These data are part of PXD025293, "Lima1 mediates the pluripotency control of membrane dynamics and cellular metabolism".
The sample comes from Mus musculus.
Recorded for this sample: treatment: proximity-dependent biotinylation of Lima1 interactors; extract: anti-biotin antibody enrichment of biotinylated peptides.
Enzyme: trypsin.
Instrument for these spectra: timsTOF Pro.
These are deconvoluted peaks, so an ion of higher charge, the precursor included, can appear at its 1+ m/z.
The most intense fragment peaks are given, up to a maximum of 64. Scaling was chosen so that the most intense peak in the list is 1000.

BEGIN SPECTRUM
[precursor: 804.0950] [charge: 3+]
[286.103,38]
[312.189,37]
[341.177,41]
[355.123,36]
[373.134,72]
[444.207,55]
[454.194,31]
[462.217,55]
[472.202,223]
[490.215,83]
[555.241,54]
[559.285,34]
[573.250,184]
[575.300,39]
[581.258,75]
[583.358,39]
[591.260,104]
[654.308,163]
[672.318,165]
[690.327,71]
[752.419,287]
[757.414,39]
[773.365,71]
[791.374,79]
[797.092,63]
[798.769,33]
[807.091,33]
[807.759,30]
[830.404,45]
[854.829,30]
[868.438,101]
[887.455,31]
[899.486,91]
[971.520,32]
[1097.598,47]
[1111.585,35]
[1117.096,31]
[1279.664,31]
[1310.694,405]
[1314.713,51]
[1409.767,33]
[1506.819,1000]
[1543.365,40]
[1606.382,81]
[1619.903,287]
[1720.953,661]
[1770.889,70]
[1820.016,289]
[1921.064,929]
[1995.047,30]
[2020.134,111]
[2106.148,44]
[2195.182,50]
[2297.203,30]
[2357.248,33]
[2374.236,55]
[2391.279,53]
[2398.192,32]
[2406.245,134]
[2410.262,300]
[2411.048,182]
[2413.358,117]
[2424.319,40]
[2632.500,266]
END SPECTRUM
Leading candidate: DTSSVTVTLPVPSGVAFPPVFHR
Probability correct: 0.99
Modifications: none | Chemical formula: C111H172N28O32 | Error: -2.5 ppm | Explained intensity: 70% | Bonds covered: 11 of 22 | Protein match: RNA polymerase II-associated protein 1 (Rpap1, Q80TE0) | Observed mass: 2409.263 Da
Fragment matches: y14 (1506.819); y18 (1921.064); y16 (1720.953); y12 (1310.694); precursor (2410.262); y17 (1820.016); y6 (752.419); y15 (1619.903); b5-H2O (472.202); b6-H2O (573.250); b7-H2O (672.318); y19 (2020.134); b6 (591.260); y7 (899.486); b5 (490.215); b8 (791.374); b4-H2O (373.134); b8-H2O (773.365); b7 (690.327); a5 (462.217); y21^2 (1097.598); b3-H2O (286.103); internal TLP (312.189); internal PSGVAF (559.285); y13 (1409.767)